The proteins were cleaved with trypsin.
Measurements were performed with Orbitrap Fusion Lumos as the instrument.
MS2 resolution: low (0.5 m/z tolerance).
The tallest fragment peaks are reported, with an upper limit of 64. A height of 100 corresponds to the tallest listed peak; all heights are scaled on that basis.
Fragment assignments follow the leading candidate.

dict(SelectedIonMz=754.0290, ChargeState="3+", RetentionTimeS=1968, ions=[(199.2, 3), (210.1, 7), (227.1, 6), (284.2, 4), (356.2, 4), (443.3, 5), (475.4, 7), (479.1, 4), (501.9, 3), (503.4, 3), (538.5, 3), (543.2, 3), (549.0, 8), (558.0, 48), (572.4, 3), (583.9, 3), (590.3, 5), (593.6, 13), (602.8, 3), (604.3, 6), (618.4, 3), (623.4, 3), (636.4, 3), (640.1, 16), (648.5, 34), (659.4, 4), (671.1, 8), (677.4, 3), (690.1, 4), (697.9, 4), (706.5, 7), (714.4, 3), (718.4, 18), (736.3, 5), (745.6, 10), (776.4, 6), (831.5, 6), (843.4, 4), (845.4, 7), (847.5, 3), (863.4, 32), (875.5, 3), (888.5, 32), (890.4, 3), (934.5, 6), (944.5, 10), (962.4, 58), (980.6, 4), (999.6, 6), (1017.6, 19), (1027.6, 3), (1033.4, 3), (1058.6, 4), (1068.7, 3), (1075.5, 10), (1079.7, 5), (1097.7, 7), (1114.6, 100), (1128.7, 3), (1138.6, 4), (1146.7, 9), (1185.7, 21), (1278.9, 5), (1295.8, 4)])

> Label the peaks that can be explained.
b4 = 443.3; y4 = 475.4; b10^2+ = 538.5; y10-H2O^2+ = 549.0; y10^2+ = 558.0; b5-H2O = 572.4; b5 = 590.3; y11^2+ = 593.6; y5 = 604.3; b6-H2O = 659.4; b6 = 677.4; y6 = 718.4; y7 = 831.5; b8-H2O = 845.4; b8 = 863.4; y8 = 888.5; b9 = 962.4; y9-H2O = 999.6; y9 = 1017.6; b10 = 1075.5; y10 = 1114.6; b11 = 1146.7; y11 = 1185.7

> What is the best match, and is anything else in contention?
SPEEFSGEVIAPEGLNETAQR (confidence 0.99)

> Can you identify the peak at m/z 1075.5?
The peak at m/z 1075.5 is b10: the first 10 residues (SPEEFSGEVI), charge 1+.

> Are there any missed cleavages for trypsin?
There are none.